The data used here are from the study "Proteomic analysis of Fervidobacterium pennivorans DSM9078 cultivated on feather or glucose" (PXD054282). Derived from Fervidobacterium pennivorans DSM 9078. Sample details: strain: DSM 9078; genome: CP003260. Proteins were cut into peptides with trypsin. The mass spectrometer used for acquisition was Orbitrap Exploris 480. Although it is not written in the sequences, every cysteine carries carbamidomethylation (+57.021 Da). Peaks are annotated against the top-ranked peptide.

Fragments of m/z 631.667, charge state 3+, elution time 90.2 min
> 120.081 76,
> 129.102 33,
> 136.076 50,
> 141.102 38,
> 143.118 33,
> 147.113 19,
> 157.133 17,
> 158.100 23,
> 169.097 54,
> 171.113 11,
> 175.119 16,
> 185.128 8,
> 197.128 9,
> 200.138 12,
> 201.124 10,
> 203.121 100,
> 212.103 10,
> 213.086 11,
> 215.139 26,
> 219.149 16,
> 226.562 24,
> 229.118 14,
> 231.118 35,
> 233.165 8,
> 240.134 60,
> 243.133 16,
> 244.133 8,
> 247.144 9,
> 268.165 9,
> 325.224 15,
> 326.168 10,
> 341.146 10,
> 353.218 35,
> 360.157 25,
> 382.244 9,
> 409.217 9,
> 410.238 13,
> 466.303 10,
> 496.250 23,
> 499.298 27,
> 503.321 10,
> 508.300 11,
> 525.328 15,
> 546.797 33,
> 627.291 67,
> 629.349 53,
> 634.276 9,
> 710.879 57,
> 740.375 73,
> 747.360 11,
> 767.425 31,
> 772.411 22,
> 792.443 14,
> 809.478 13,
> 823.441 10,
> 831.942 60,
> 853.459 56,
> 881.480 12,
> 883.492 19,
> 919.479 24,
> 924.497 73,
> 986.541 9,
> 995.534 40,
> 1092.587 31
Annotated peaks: 175.119 -> y1 | 525.328 -> y4 | 809.478 -> y7 | 629.349 -> y11 2+ | 710.879 -> y12 2+ | 767.425 -> y13 2+ | 831.942 -> y14 2+ | 881.480 -> y15 2+ | 231.118 -> b2 | 360.157 -> b3 | 508.300 -> y4-NH3 | 792.443 -> y7-NH3 | 823.441 -> y14-NH3 2+ | 203.121 -> a2 | 268.165 -> internal AVP | 120.081 -> immonium F | 136.076 -> immonium Y
Proposed sequence: MVELYGMFINAVPRPR - 0.99
Calculated mass: 1891.9801 Da | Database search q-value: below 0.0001 | Protein: Carbohydrate ABC transporter substrate-binding protein, CUT1 family (Ferpe_0504, H9UAU9) | Neutral mass: 1891.979 Da | Cleavage: one end was not made by the enzyme | Residues whose order the peaks leave open: G6-I9, N10-V12, P13-P15